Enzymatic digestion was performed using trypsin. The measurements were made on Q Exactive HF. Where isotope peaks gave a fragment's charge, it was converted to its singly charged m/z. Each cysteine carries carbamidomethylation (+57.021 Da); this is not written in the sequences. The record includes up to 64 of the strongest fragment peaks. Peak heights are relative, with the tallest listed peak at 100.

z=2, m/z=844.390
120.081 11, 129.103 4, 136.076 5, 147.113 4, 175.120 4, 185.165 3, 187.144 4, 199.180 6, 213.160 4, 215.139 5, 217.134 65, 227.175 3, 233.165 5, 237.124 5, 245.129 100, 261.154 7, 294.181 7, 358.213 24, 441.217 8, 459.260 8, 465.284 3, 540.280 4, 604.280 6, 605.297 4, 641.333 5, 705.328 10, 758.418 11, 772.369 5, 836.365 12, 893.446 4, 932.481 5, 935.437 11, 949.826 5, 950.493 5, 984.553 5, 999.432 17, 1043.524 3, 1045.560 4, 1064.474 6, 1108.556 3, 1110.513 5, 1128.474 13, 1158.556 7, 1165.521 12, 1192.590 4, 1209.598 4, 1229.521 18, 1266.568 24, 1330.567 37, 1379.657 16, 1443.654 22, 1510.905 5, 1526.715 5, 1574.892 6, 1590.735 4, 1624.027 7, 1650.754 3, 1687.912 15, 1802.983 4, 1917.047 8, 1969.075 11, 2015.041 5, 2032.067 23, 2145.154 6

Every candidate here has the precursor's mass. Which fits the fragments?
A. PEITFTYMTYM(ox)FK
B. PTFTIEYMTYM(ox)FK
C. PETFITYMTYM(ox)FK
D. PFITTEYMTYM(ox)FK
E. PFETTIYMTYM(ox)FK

The answer is D.

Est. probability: 0.99
Fragment matches: 147.11 is y1 | 294.18 is y2 | 441.22 is y3 | 604.28 is y4 | 705.33 is y5 | 836.37 is y6 | 999.43 is y7 | 1128.47 is y8 | 1229.52 is y9 | 1330.57 is y10 | 1443.65 is y11 | 1590.74 is y12 | 245.13 is b2 | 358.21 is b3 | 459.26 is b4 | 129.10 is y1-H2O | 540.28 is y4-CH4SO | 641.33 is y5-CH4SO | 772.37 is y6-CH4SO | 935.44 is y7-CH4SO | 1064.47 is y8-CH4SO | 1165.52 is y9-CH4SO | 1266.57 is y10-CH4SO | 1379.66 is y11-CH4SO | 1526.72 is y12-CH4SO | 217.13 is a2 | 187.14 is int. IT-CO | 215.14 is int. IT | 120.08 is imm F | 136.08 is imm Y